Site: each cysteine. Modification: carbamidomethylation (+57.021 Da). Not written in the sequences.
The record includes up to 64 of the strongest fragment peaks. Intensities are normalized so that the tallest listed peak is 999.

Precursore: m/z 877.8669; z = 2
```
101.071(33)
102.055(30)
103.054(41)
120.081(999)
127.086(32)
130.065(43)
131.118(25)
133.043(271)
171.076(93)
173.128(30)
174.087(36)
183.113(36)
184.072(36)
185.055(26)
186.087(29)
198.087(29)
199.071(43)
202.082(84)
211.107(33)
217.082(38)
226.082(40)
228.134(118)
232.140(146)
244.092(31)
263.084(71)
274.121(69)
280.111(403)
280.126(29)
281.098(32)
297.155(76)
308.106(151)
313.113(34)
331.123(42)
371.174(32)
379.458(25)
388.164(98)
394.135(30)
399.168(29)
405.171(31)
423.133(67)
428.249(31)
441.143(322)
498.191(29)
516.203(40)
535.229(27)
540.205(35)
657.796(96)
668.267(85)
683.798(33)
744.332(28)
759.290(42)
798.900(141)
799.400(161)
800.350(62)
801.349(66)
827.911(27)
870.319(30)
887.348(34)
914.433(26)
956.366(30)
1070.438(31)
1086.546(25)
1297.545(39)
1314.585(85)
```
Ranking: {"NSEGQNEQSLNLCFD": "confident, 99%"}
Chemical formula: C70H107N21O30S | Theoretical neutral mass: 1753.7213 Da | Precursor mass error: -1.2 ppm | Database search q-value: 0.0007 | Order taken from the database: N1-S2, G4-Q5, N6-E7, S9-L10, N11-L12, C13-D15
Ion assignments:
| m/z | ion |
|---|---|
| 441.143 | y3 |
| 668.267 | y5 |
| 202.082 | b2 |
| 331.123 | b3 |
| 516.203 | b5 |
| 759.290 | b7 |
| 887.348 | b8 |
| 1314.585 | b12 |
| 423.133 | y3-H2O |
| 184.072 | b2-H2O |
| 185.055 | b2-NH3 |
| 313.113 | b3-H2O |
| 498.191 | b5-H2O |
| 870.319 | b8-NH3 |
| 956.366 | b9-H2O |
| 1070.438 | b10-NH3 |
| 1297.545 | b12-NH3 |
| 174.087 | a2 |
| 186.087 | internal GQ |
| 199.071 | internal SE-H2O |
| 217.082 | internal SE |
| 226.082 | internal NE-H2O |
| 228.134 | internal LN |
| 244.092 | internal NE |
| 274.121 | internal LC |
| 280.111 | internal CF-CO |
| 308.106 | internal CF |
| 388.164 | internal NLC |
| 428.249 | internal SLNL |
| 535.229 | internal NLCF |
| 101.071 | Q immonium |
| 102.055 | E immonium |
| 120.081 | F immonium |
| 133.043 | C(cam) immonium |

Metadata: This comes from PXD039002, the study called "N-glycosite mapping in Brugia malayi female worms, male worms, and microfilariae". Species: Brugia malayi. Protease used: trypsin. Instrument: Q Exactive, HCD.